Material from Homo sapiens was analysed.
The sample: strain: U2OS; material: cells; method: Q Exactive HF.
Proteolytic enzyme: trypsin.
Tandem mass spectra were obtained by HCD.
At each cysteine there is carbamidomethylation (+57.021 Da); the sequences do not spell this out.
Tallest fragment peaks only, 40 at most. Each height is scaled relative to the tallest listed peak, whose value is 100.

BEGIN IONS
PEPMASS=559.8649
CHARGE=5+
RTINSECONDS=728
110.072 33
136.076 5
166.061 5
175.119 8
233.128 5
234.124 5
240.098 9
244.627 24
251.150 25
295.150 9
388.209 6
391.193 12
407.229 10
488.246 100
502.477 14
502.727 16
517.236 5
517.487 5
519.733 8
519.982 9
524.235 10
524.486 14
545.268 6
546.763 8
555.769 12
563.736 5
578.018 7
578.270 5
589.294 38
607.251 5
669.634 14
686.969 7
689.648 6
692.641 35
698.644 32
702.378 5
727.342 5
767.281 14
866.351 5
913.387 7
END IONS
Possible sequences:
  LHHHLDHNNTHHFHNDSITPSER 0.90
Mods: none
Calculated mass: 2794.2821 Da
Precursor error: +2.1 ppm
Share of listed intensity explained: 56%
Bonds covered: 9 of 22
Observed mass: 2794.288 Da
Interpreted peaks:
110.07: Imm-H
175.12: y1
244.63: y4 2+
251.15: b2
295.15: y5 2+
388.21: b3
391.19: y3
488.25: y4
578.27: y10 2+
589.29: y5
669.63: b16 3+
698.64: b17 3+
702.38: y6